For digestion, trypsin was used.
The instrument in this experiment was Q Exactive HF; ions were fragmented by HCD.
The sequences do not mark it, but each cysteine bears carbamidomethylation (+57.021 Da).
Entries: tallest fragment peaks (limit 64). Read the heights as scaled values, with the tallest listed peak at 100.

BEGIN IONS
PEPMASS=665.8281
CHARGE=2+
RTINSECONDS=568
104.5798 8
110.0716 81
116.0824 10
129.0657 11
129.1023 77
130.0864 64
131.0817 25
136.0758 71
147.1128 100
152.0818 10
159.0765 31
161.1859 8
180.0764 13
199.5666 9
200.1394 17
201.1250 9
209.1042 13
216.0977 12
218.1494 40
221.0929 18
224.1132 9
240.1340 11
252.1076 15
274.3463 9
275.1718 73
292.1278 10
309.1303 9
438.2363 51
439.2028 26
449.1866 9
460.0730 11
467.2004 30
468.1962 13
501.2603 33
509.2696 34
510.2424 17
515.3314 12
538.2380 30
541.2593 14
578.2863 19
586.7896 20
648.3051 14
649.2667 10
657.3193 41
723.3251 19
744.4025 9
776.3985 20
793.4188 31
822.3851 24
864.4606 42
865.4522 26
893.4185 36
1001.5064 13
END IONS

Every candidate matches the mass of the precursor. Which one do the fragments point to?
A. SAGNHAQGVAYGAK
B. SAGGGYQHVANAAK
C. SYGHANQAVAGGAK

A - SAGNHAQGVAYGAK.

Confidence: almost certain, 99%
Peak identities:
ion	m/z
y1	147.1128
y2	218.1494
y3	275.1718
y4	438.2363
y5	509.2696
y8	793.4188
y9	864.4606
y10	1001.5064
y10^2	501.2603
y12^2	586.7896
b2	159.0765
b3	216.0977
b5	467.2004
b6	538.2380
b8	723.3251
b9	822.3851
b10	893.4185
y1-18	129.1023
y1-17	130.0864
y2-18	200.1394
y2-17	201.1250
y8-17	776.3985
y12-17^2	578.2863
b5-18	449.1866
b7-17	649.2667
a2	131.0817
a5	439.2028
a6	510.2424
p-17^2	657.3193
int. AG	129.0657
int. HA	209.1042
int. YG	221.0929
int. NH-28	224.1132
int. NH	252.1076
int. AYG	292.1278
int. GNH	309.1303
imm(H)	110.0716
imm(Y)	136.0758